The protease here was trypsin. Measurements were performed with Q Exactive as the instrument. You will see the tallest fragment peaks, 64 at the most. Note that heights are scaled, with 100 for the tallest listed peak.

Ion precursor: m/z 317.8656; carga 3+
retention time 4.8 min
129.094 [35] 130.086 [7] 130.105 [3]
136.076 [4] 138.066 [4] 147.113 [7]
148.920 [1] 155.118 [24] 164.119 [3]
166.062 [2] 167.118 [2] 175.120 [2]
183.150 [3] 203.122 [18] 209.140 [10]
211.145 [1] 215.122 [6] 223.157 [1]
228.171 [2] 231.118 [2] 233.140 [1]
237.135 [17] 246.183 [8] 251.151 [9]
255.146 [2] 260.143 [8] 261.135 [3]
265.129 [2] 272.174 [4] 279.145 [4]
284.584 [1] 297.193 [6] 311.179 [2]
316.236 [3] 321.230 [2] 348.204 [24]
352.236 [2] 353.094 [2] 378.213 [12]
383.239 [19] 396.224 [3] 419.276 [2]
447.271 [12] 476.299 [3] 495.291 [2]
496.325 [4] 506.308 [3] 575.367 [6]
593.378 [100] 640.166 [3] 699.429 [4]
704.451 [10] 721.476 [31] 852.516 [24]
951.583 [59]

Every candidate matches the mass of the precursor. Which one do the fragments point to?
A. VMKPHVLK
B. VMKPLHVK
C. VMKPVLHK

Answer: B

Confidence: 99%
Identified fragments: {"147.113": "y1", "246.183": "y2", "383.239": "y3", "496.325": "y4", "593.378": "y5", "297.193": "y5^2", "721.476": "y6", "852.516": "y7", "231.118": "b2", "130.086": "y1-17", "228.171": "y2-18", "704.451": "y6-17", "203.122": "a2", "476.299": "precursor^2", "951.583": "precursor", "183.150": "int. PL-28", "209.140": "int. HV-28", "211.145": "int. PL", "223.157": "int. LH-28", "237.135": "int. HV", "251.151": "int. LH", "260.143": "int. MK", "348.204": "int. PLH", "447.271": "int. PLHV"}